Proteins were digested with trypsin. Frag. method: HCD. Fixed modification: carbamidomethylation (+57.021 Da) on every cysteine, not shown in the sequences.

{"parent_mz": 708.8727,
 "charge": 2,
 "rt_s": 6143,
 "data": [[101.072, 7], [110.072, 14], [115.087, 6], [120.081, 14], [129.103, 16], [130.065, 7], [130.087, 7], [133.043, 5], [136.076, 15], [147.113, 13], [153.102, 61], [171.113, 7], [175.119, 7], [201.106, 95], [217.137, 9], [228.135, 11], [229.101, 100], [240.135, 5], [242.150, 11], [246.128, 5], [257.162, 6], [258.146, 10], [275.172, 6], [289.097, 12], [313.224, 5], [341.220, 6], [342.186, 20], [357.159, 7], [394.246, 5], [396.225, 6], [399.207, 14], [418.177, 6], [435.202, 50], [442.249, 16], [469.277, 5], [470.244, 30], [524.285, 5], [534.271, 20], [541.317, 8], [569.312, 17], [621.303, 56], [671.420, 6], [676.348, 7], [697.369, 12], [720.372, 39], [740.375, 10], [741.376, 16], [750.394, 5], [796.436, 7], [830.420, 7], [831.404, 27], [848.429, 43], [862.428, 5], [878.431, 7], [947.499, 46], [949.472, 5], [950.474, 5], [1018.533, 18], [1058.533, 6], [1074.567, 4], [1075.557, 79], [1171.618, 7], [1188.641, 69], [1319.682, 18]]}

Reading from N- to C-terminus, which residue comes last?
Lysine (K).

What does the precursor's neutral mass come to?
1415.731 Da, found by subtracting 1.00728 from the m/z and multiplying the difference by 2.

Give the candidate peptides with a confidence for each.
PMLGAVQVSVCQK
Posterior probability: 99%

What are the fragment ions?
Q immonium: 101.072
y1-H2O: 129.103
y1-NH3: 130.087
C(cam) immonium: 133.043
y1: 147.113
internal-LG: 171.113
a2: 201.106
internal-VQ: 228.135
b2: 229.101
internal-LGA: 242.150
y2-H2O: 257.162
y2-NH3: 258.146
y2: 275.172
internal-CQ: 289.097
internal-LGAV: 341.220
b3: 342.186
b4: 399.207
y3-NH3: 418.177
y3: 435.202
a5: 442.249
b5: 470.244
y4: 534.271
a6: 541.317
b6: 569.312
y5: 621.303
b7: 697.369
y6: 720.372
b8: 796.436
y7-H2O: 830.420
y7-NH3: 831.404
y7: 848.429
y8: 947.499
y9: 1018.533
y10-NH3: 1058.533
y10: 1075.557
y11-NH3: 1171.618
y11: 1188.641
y12: 1319.682